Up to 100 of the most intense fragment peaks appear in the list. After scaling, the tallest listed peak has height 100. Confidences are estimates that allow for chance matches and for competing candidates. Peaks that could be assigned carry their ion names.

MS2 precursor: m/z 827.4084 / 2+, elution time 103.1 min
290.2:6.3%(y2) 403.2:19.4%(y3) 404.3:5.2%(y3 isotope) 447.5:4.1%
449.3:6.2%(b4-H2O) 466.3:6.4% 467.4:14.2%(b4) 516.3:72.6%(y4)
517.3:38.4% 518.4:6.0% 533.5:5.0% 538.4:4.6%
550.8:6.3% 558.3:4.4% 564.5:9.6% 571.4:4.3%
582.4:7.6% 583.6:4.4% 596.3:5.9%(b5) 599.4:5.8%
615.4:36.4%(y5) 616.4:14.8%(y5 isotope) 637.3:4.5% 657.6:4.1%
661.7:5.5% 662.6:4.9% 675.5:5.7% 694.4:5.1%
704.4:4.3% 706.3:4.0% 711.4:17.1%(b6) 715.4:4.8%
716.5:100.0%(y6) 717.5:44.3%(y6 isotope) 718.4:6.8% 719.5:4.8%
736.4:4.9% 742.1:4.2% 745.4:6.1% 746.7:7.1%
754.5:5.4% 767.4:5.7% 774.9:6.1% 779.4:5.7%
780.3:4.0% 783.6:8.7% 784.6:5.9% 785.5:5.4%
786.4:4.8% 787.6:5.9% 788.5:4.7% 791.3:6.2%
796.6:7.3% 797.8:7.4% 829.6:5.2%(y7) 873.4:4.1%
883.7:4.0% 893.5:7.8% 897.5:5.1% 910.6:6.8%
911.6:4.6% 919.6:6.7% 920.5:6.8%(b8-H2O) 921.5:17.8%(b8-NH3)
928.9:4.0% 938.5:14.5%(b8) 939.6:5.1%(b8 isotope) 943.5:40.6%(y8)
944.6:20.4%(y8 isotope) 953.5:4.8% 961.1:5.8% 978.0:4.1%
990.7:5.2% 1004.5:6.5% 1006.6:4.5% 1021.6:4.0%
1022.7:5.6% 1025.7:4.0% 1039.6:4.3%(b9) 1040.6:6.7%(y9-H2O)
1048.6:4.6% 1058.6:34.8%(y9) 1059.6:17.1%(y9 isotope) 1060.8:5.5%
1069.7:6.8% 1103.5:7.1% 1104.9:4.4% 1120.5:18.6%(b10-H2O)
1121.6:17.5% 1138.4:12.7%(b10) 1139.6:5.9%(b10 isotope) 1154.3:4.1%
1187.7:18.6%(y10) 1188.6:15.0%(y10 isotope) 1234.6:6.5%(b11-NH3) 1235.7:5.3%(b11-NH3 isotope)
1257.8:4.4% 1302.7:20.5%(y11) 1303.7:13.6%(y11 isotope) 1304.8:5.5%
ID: FGFDEDNITVLLDR, confident, 99%
Modified residues: none
Intensity explained: 60%
Backbone bonds with an ion: 10 of 13

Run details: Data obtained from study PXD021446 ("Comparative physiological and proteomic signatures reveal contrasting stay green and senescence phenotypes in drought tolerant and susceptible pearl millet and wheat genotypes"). Species listed for the study: Triticum aestivum and [Pennisetum] glaucum subsp. monodii. Sample details: extract: total protein, SDS-PAGE pre-fractionated, in-gel tryptic digest. Enzymatic digestion was performed using trypsin. Peptides were fragmented with CID and the spectra were recorded on LTQ Orbitrap Elite. The fragment scans are low resolution (about ±0.5 m/z).